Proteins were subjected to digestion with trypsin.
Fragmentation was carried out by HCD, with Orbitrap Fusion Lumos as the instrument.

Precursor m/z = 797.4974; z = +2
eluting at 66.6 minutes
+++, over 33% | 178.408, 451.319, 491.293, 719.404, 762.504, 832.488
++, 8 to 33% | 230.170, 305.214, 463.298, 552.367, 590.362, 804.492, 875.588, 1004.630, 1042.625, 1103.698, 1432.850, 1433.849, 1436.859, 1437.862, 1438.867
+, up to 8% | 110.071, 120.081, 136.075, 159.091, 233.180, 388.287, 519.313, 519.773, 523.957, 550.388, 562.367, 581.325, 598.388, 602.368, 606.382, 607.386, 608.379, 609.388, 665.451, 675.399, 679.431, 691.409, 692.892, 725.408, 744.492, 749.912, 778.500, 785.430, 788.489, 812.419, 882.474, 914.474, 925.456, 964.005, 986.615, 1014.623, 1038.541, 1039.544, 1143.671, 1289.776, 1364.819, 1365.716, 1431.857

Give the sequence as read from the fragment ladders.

The uncharged mass of the precursor at m/z 797.4974 (2+) is 1592.980 Da.

Take water plus a proton (19.018) as the start and read the y series from the C-terminus:
y1 451.319: +432.301 = K(+304.21)
y2 552.367: +101.048 = T
y3 665.451: +113.084 = L/I
y4 762.504: +97.053 = P
y5 875.588: +113.084 = L/I
y6 1004.630: +129.042 = E
y7 1103.698: +99.068 = V
Last y ion to whole peptide (MH+): 490.29 = W with the terminal +304.21

b ladder as read from the N-terminus, with a proton (1.007) as the base:
b1 491.293: +490.286 = W with the terminal +304.21
b2 590.362: +99.069 = V
b3 719.404: +129.042 = E
b4 832.488: +113.084 = L/I
b6 1042.625: +210.137 = possibly L/I + P
b7 1143.671: +101.046 = T
Beyond the last b ion, up to the whole peptide (MH+, less water): 432.31 = K(+304.21)

The assignment is (+304.21)-WVELPITK(+304.21), and calculation gives its mass as 1592.979 Da. These steps cannot tell L from I.

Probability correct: 99%
Explained peaks:
| m/z | ion |
|---|---|
| 451.319 | y1 |
| 552.367 | y2 |
| 665.451 | y3 |
| 762.504 | y4 |
| 875.588 | y5 |
| 1004.630 | y6 |
| 1103.698 | y7 |
| 491.293 | b1 |
| 590.362 | b2 |
| 719.404 | b3 |
| 832.488 | b4 |
| 1042.625 | b6 |
| 1143.671 | b7 |
| 744.492 | y4-H2O |
| 986.615 | y6-H2O |
| 463.298 | a1 |
| 562.367 | a2 |
| 691.409 | a3 |
| 804.492 | a4 |
| 1014.623 | a6 |
| 788.489 | parent-H2O++ |
| 159.091 | immonium W |
| 305.214 | tag ion |